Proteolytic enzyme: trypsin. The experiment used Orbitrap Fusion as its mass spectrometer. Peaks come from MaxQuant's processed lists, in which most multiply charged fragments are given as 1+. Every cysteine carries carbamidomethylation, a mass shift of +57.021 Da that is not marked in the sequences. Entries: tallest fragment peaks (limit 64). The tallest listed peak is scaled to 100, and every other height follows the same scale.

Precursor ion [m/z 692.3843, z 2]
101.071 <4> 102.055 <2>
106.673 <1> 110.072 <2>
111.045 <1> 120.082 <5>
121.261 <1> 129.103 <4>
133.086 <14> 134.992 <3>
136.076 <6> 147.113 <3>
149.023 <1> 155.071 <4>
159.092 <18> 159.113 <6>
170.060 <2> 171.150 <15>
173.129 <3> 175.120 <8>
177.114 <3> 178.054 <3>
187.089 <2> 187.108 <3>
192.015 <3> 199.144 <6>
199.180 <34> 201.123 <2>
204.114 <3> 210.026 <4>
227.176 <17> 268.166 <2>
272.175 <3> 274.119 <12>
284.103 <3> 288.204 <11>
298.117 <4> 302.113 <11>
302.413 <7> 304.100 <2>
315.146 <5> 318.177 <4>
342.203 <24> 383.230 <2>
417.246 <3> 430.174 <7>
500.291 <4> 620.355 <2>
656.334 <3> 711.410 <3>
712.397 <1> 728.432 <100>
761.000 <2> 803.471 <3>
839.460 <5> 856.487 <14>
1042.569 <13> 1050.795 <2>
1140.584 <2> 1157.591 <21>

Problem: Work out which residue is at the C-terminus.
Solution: R = arginine.

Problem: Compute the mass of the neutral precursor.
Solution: 1382.754 Da, found by subtracting 1.00728 from the m/z and multiplying the difference by 2.

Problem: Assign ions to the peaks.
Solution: 175.120 is y1, 288.204 is y2, 417.246 is y3, 728.432 is y6, 856.487 is y7, 1042.569 is y8, 1157.591 is y9, 227.176 is b2, 342.203 is b3, 656.334 is b5, 711.410 is y6-NH3, 839.460 is y7-NH3, 1140.584 is y9-NH3, 199.180 is a2, 274.119 is int(DW-CO), 302.113 is int(DW), 315.146 is int(WQ), 430.174 is int(DWQ), 101.071 is imm Q, 102.055 is imm E, 159.092 is imm W

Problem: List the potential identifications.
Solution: LLDWQPTIELR
Probability: 0.99